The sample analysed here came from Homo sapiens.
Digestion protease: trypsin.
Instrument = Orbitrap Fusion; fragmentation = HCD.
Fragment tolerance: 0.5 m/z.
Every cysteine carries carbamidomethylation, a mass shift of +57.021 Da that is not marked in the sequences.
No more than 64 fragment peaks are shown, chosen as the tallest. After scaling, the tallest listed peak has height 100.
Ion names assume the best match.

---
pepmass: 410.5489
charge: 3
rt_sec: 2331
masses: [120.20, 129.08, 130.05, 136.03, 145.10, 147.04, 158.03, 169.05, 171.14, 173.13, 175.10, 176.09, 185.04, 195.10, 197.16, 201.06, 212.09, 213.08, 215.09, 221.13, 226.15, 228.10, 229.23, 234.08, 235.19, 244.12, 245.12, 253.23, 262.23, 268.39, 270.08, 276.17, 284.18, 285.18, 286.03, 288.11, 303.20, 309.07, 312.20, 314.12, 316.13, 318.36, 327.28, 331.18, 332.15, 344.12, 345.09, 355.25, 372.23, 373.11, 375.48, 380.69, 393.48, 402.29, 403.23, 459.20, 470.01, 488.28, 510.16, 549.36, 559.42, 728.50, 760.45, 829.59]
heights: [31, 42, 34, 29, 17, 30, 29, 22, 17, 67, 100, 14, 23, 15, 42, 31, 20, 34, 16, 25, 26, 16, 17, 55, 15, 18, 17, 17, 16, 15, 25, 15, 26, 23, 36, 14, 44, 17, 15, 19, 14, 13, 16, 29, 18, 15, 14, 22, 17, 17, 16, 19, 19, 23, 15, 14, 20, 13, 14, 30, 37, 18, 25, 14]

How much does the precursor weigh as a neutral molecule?
In daltons, 1228.625, from (m/z − 1.00728) × 3.

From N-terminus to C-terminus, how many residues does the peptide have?
11 amino acid residues.

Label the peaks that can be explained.
175.10 = y1+, 303.20 = y2+, 402.29 = y3+, 549.36 = y4+, 760.45 = y6+, 380.69 = y6++, 201.06 = b2+, 173.13 = a2+, 284.18 = b3-H2O+ or b6++, 120.20 = immonium F

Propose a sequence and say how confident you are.
AETAPPNFVQR
Reliability: high, 99%

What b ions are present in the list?
b2.

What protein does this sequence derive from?
Titin (TTN, Q8WZ42), residues 99 to 109.

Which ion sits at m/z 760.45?
That peak, m/z 760.45, is y6+: the last 6 residues (PNFVQR), charge 1+.

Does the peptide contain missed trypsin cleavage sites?
None were missed.